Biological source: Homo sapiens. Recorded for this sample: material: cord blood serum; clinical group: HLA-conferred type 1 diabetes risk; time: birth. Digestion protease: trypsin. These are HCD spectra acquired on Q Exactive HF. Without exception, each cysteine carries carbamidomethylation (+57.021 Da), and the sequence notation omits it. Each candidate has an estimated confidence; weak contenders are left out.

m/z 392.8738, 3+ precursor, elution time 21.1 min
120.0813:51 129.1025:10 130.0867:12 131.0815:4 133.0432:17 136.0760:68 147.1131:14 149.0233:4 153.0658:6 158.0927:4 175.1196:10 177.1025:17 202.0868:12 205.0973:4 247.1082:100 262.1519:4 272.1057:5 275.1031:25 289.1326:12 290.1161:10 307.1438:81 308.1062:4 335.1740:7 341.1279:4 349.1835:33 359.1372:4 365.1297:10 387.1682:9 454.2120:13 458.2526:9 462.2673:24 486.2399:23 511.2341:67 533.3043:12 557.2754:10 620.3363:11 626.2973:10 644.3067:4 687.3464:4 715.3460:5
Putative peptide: M[Oxidation]VT[Dehydrated]GVASALSSR
How sure: highly likely, 85%
Alternatives: none of these (less likely, 15%)
Theoretical neutral mass: 1175.5969 Da
Error: +2.3 ppm
Matched intensity: 36%
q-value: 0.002
Protein's organism: Homo sapiens
Precursor neutral mass: 1175.600 Da
Order not fixed by the main ion series: M1-V2, T3-G4
Labelled peaks: 175.1196 -> y1 | 262.1519 -> y2 | 349.1835 -> y3 | 462.2673 -> y4 | 533.3043 -> y5 | 620.3363 -> y6 | 247.1082 -> b2 | 387.1682 -> b4 | 486.2399 -> b5 | 557.2754 -> b6 | 644.3067 -> b7 | 715.3460 -> b8 | 158.0927 -> y1-NH3 | 626.2973 -> b7-H2O | 687.3464 -> a8